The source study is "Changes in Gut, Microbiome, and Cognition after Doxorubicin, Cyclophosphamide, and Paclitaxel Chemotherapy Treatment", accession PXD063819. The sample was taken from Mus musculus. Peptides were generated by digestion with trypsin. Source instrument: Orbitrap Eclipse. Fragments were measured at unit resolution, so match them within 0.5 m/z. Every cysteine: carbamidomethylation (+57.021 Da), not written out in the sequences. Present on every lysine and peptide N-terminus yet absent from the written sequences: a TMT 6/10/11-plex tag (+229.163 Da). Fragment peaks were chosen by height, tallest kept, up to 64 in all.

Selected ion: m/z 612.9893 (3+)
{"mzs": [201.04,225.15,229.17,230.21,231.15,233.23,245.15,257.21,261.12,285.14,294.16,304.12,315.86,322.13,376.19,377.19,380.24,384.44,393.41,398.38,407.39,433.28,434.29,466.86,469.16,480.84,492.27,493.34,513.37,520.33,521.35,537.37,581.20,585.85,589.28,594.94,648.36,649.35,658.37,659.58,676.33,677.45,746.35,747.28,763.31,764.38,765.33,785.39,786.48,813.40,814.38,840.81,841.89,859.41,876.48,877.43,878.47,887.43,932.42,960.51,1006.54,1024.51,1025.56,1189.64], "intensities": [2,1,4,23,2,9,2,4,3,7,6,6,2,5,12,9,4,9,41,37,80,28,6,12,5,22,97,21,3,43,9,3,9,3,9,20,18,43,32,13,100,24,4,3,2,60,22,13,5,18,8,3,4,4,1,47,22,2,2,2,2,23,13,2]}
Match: FDPSHFLDESGK
P(correct): 0.99
Calculated monoisotopic mass: 1835.9460 Da; Explained intensity: 78%; Bond coverage: 10 of 11; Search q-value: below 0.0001; Protein: unspecific monooxygenase (Cyp2c66, Q5GLZ0); Protein positions: 407-418; Precursor neutral mass: 1835.946 Da; Residues the ladder does not order: F1-D2
Annotated peaks: y1 376.19, b5(2+) 407.39, y2 433.28, y2 isotope 434.29, b6(2+) 480.84, b2 492.27, b2 isotope 493.34, y3 520.33, y3 isotope 521.35, b7(2+) 537.37, y8(2+) 581.20, b8-18(2+) 585.85, b3 589.28, b8(2+) 594.94, a4 648.36, y4 649.35, b4-18 658.37, b4 676.33, b4 isotope 677.45, y5-18 746.35, y5-18 isotope 747.28, y5 764.38, y5 isotope 765.33, a5 785.39, b5 813.40, b5 isotope 814.38, y6-18 859.41, y6 877.43, y6 isotope 878.47, b6 960.51, y7 1024.51, y7 isotope 1025.56